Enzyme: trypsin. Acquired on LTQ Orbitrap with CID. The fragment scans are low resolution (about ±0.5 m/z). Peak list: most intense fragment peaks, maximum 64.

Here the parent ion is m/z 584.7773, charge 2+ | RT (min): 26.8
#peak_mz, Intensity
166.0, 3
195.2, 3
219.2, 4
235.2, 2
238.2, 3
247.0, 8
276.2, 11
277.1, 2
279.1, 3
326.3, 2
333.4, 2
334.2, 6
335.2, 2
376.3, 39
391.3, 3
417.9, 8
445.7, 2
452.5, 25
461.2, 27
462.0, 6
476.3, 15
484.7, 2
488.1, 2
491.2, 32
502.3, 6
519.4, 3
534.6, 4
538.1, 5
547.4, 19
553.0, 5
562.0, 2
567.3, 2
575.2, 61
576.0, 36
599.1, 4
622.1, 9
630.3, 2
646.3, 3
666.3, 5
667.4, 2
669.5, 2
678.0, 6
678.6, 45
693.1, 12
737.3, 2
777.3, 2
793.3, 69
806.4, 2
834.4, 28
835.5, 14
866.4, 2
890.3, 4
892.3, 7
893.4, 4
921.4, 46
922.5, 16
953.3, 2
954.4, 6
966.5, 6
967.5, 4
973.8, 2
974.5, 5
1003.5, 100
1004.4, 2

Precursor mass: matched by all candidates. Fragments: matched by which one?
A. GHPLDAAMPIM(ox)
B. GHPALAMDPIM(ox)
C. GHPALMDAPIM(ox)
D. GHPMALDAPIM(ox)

Candidate B, GHPALAMDPIM(ox). Matches among the b and y ions: 10 for A, 18 for B, 15 for C and 11 for D.

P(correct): 0.99
Fragment matches:
mz,ion
166.0,y1
195.2,b2
279.1,y2
376.3,y3
476.3,b5
491.2,y4
547.4,b6
622.1,y5
693.1,y6
793.3,b8
890.3,b9
974.5,y9
1003.5,b10
1004.4,b10 M+1